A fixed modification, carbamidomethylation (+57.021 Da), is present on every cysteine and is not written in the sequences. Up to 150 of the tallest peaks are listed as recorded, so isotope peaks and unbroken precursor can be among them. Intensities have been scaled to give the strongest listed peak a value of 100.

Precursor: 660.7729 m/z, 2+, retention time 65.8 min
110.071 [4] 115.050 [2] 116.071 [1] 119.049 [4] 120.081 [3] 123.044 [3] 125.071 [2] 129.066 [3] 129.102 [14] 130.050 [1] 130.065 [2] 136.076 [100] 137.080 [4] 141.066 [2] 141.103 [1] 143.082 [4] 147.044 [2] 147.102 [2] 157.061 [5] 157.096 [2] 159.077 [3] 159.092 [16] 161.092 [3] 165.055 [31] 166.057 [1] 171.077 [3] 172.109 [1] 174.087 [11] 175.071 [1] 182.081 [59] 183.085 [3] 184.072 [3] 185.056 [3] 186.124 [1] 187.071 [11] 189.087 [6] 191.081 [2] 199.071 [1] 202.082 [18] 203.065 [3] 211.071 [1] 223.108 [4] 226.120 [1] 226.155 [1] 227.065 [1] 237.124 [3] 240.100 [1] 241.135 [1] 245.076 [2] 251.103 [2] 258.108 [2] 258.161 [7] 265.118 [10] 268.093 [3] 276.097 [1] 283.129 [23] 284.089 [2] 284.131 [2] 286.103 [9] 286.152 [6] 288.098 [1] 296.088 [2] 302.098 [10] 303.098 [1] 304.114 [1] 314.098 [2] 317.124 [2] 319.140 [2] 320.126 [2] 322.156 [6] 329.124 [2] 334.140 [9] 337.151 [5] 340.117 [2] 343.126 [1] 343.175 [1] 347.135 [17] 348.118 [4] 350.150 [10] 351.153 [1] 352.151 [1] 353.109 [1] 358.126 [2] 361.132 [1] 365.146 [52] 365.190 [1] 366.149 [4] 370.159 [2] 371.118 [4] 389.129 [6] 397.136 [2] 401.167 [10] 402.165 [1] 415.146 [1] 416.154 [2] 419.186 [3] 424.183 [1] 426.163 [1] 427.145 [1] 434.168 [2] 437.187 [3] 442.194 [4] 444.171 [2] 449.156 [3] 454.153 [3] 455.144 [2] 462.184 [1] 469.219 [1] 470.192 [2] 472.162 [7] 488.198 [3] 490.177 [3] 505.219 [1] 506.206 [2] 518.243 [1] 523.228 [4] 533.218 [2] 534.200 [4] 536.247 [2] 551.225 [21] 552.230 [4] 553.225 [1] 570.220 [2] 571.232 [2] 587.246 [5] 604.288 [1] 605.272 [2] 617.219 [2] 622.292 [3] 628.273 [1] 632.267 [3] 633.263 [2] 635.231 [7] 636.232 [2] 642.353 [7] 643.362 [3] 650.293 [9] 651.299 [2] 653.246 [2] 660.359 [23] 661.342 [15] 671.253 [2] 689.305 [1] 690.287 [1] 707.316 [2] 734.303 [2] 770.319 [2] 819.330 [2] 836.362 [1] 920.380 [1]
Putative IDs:
#1 NSYWVGEDSTY, probability 99%
Mods: none; Chemical formula: C59H77N13O22; Calculated mass: 1319.5306 Da; Mass error: +0.5 ppm; Intensity explained: 64%; Bonds covered: 9 of 10; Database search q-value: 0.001; Precursor neutral mass: 1319.531 Da; Stretches of unproven order: N1-S2
Fragment matches:
  182.081 y1
  283.129 y2
  370.159 y3
  671.253 y6
  770.319 y7
  202.082 b2
  365.146 b3
  551.225 b4
  650.293 b5
  707.316 b6
  836.362 b7
  265.118 y2-H2O
  352.151 y3-H2O
  653.246 y6-H2O
  184.072 b2-H2O
  185.056 b2-NH3
  347.135 b3-H2O
  348.118 b3-NH3
  533.218 b4-H2O
  534.200 b4-NH3
  689.305 b6-H2O
  690.287 b6-NH3
  819.330 b7-NH3
  174.087 a2
  337.151 a3
  523.228 a4
  129.102 int VG-CO
  157.096 int VG
  159.077 int GE-CO
  161.092 int ST-CO
  171.077 int ST-H2O
  175.071 int DS-CO
  187.071 int GE
  189.087 int ST
  203.065 int DS
  223.108 int SY-CO
  227.065 int ED-H2O
  245.076 int ED
  251.103 int SY
  284.089 int GED-H2O
  286.103 int DST-H2O
  302.098 int GED
  304.114 int DST
  322.156 int YW-CO
  343.175 int WVG
  350.150 int YW
  389.129 int GEDS
  401.167 int VGED
  536.247 int SYWV
  136.076 imm(Y)
  159.092 imm(W)
  137.080 imm(Y) M+1
  183.085 y1 M+1
  284.131 y2 M+1
  351.153 int YW M+1
  366.149 b3 M+1
  552.230 b4 M+1
  651.299 b5 M+1

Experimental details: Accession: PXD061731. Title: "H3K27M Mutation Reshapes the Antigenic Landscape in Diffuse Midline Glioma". The sample analysed here came from Homo sapiens. Cell pellets lysed in CHAPS buffer; HLA-I complexes immunoprecipitated with W6/32 on magnetic protein A beads; acid elution, C18 cleanup, stepwise acetonitrile fractions pooled into three pools; nanoLC C18 90-min gradient, Orbitrap Exploris 480 DDA, HCD. Sample conditions: strain: BT245; material: cells; genotype: H3K27M knockout (mutant H3F3A allele disrupted); health: diffuse midline glioma, H3K27-altered; treatment: untreated; medium: tumour stem medium; extract: HLA class I immunoprecipitation (W6/32). Undigested sample; no protease applied. The peptide ions were fragmented by HCD; the mass spectrometer was Orbitrap Exploris 480.